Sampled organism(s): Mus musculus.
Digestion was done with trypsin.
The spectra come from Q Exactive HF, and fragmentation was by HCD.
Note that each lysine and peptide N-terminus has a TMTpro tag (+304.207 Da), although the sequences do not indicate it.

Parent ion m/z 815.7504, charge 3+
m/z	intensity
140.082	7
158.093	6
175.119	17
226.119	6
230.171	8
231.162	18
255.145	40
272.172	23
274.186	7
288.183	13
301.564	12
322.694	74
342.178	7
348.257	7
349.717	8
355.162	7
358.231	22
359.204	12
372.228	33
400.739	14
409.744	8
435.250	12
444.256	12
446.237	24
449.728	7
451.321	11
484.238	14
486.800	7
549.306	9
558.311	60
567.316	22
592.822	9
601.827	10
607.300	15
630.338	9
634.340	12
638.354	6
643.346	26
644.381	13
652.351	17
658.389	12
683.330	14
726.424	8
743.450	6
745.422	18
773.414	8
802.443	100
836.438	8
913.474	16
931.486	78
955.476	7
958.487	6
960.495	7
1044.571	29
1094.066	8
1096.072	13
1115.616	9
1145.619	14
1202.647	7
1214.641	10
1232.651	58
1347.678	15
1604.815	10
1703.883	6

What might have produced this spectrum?
RNS(ph)VGSLDSTIEGSVISSPR - 99%

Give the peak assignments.
175.119 y1, 272.172 y2, 359.204 y3, 446.237 y4, 658.389 y6, 745.422 y7, 802.443 y8, 931.486 y9, 1044.571 y10, 1145.619 y11, 1232.651 y12, 1347.678 y13, 1604.815 y16, 1703.883 y17, 231.162 b1²⁺, 288.183 b2²⁺, 449.728 b5²⁺, 607.300 b8²⁺, 158.093 y1-NH3, 255.145 y2-NH3, 342.178 y3-NH3, 913.474 y9-H2O, 1214.641 y12-H2O, 644.381 b3-H3PO4, 322.694 b3-H3PO4²⁺, 743.450 b4-H3PO4, 372.228 b4-H3PO4²⁺, 400.739 b5-H3PO4²⁺, 444.256 b6-H3PO4²⁺, 484.238 b6-H2O²⁺, 1115.616 b8-H3PO4, 558.311 b8-H3PO4²⁺, 1202.647 b9-H3PO4, 601.827 b9-H3PO4²⁺, 652.351 b10-H3PO4²⁺, 773.414 b12-H3PO4²⁺